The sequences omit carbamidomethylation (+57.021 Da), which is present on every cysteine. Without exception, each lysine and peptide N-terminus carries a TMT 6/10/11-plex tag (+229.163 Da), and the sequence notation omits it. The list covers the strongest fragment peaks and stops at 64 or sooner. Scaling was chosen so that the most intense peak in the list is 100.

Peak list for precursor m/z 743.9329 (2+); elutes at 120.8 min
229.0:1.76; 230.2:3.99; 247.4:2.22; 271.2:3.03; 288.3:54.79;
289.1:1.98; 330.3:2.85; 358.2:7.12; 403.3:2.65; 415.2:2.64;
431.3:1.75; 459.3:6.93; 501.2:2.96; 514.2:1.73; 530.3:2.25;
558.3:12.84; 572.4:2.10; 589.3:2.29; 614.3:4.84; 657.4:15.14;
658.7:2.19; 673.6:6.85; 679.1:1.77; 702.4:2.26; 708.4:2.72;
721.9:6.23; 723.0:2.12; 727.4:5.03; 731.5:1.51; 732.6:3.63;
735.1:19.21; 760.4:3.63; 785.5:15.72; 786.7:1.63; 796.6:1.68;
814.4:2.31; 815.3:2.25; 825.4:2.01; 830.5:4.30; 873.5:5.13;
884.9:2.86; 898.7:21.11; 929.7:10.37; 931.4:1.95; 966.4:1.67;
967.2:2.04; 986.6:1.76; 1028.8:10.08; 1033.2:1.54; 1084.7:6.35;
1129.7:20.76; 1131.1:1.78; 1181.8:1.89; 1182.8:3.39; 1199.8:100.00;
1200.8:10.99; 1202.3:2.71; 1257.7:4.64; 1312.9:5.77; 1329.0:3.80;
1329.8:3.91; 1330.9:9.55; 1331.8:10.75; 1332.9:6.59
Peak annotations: y2 +LR (288.3), y3 +D (403.3), y4 +W (589.3), y5 +L (702.4), y6 +Q (830.5), y7 +V (929.7), y8 +V (1028.8), y9 +T (1129.7), b1 +Q (358.2), b2 +T (459.3), b3 +V (558.3), b4 +V (657.4), b5 +Q (785.5), b6 +L (898.7), b7 +W (1084.7), b8 +D (1199.8), b9 +L (1312.9), y2-NH3 (271.2), y4-NH3 (572.4), b8-NH3 (1182.8), a1 (330.3), p-H2O++ (735.1), b8 M+1 (1200.8)
Proposed peptide: QTVVQLWDLR (0.99)
Modifications: only the fixed ones
Chemical formula: C65[13C]4H112N17[15N]O18
Error: +0.4 ppm
Explained intensity: 72%
Bond coverage: 9 of 9
Protein: Sec16 Sec23-binding domain-containing protein (PAPYR_5208, A0ABQ8ULS4)
Taxon: Paratrimastix pyriformis
Precursor neutral mass: 1485.851 Da

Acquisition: The sample material stems from Paratrimastix pyriformis. Conditions of this sample: material: cells; tmt channels: differential centrifugation subcellular fractions (LOPIT). The sample was digested using trypsin. Recorded with CID fragmentation (instrument: Orbitrap Fusion). Fragment tolerance: 0.5 m/z.